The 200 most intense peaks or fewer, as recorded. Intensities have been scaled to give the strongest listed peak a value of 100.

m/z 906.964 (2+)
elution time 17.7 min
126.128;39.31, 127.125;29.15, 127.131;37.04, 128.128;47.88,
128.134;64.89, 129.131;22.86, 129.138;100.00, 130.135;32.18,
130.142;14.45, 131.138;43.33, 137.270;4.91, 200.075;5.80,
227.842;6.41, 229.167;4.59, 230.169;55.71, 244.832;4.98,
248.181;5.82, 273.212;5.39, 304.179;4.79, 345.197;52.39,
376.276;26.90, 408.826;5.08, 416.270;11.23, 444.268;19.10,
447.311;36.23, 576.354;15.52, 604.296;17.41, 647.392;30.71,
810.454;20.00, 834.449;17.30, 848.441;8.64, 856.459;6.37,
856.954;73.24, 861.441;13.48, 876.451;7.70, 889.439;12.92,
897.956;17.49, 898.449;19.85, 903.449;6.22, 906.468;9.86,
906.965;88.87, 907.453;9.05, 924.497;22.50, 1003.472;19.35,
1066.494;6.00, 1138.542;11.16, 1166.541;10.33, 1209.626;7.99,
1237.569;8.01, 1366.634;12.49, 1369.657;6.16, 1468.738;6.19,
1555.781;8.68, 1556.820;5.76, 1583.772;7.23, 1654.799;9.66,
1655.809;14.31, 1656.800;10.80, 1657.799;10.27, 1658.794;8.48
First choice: (+229.16)-DVC(+57.02)K(+100.02)NYQEAK(+229.16), moderate
Peak labels: 126.128 reporter ion | 127.125 reporter ion | 127.131 reporter ion | 128.128 reporter ion | 128.134 reporter ion | 129.131 reporter ion | 129.138 reporter ion | 130.135 reporter ion | 130.142 reporter ion | 131.138 reporter ion | 230.169 cleaved tag | 345.197 b1 | 376.276 y1 | 416.270 a2 | 444.268 b2 | 447.311 y2 | 576.354 y3 | 604.296 b3 | 897.956 prec-H2O++ | 906.965 prec++ | 1209.626 y7 | 1237.569 b7 | 1366.634 b8 | 1369.657 y8 | 1468.738 y9

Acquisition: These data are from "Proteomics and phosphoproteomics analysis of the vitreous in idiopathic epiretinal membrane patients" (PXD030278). The origin of the sample is Homo sapiens. The study characterizes the vitreous proteome and phosphoproteome of patients with idiopathic epiretinal membrane, compared with patients with idiopathic macular hole as controls, to find fibrosis-related biomarkers and therapeutic targets. Samples were TMT-labelled and pooled, with parallel reaction monitoring used for verification. Digestion was done with trypsin. Run on Orbitrap Exploris 480, fragmented with HCD.